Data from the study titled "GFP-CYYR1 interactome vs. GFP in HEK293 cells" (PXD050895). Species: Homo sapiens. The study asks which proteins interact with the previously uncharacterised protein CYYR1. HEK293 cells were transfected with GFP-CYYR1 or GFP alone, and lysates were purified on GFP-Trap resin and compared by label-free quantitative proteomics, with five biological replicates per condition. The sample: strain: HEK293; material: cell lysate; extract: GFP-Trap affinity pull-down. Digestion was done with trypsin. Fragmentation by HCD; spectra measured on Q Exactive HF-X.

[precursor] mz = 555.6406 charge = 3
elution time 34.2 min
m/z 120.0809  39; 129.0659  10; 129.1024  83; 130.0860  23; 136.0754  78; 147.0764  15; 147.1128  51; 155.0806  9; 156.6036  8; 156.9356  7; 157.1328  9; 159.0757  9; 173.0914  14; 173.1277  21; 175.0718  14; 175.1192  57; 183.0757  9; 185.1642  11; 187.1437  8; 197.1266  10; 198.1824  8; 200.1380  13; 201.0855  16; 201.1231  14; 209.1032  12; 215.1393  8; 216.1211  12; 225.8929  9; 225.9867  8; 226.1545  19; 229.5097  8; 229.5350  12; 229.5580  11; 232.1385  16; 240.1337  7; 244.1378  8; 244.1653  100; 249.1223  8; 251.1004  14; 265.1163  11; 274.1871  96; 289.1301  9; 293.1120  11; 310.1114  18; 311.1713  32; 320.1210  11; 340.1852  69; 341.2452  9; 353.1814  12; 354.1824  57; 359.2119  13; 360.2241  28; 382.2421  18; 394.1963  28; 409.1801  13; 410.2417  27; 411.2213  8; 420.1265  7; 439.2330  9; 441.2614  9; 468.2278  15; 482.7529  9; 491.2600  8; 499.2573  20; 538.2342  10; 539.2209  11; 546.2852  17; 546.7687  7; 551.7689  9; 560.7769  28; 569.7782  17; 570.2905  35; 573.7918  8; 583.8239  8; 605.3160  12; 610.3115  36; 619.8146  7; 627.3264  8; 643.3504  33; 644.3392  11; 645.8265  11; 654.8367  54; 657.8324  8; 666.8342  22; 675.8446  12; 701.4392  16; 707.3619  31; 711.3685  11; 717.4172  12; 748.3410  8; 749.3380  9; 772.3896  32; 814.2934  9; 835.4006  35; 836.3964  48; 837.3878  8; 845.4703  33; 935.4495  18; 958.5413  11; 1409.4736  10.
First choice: VGRADAHLGSSSVALPK, 99%
Monoisotopic mass: 1663.9006 Da; Precursor error: -0.4 ppm; Bonds covered: 10 of 16; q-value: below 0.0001; Taxon: Homo sapiens
Peak assignments:
147.1128	y1
244.1653	y2
845.4703	y9
958.5413	y10
583.8239	y12^2
499.2573	b5
570.2905	b6
707.3619	b7
354.1824	b7^2
439.2330	b9^2
482.7529	b10^2
569.7782	b12^2
654.8367	b14^2
711.3685	b15^2
130.0860	y1-NH3
226.1545	y2-H2O
560.7769	b12-H2O^2
610.3115	b13-H2O^2
645.8265	b14-H2O^2
129.1024	a2